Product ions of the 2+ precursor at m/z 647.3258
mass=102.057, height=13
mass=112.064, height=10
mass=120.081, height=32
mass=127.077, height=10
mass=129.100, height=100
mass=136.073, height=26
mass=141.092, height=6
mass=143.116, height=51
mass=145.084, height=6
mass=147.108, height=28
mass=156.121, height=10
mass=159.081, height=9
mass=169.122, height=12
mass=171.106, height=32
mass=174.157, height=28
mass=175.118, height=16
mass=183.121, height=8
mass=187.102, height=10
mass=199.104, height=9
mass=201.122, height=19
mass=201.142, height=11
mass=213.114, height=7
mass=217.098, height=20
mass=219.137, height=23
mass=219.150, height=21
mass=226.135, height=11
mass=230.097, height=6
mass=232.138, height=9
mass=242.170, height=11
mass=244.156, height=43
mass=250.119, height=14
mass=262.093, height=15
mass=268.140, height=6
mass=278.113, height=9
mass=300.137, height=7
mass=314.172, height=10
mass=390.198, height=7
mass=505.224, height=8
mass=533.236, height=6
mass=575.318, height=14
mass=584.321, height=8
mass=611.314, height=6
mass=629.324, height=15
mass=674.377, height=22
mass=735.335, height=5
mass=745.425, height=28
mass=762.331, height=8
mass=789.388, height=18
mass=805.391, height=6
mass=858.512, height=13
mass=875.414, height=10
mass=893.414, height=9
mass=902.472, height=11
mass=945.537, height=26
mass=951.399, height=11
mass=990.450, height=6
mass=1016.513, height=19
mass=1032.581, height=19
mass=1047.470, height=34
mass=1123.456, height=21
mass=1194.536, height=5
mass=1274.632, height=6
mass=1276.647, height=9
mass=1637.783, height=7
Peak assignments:
m/z 102.057: E immonium
m/z 175.118: y1
m/z 575.318: y5
m/z 674.377: y6
m/z 745.425: y7
m/z 858.512: y8
m/z 945.537: y9
m/z 1032.581: y10
Proposed peptide: M(+15.99)NSSLAVTAVER (good)
Elemental formula: C52H92N16O20S
Monoisotopic mass: 1292.6395 Da
Error: -1.9 ppm
Explained intensity: 15%
Bond coverage: 7 of 11
Observed mass: 1292.637 Da
Residues whose order the peaks leave open: M1-N2, T8-E11

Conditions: Digestion protease: trypsin.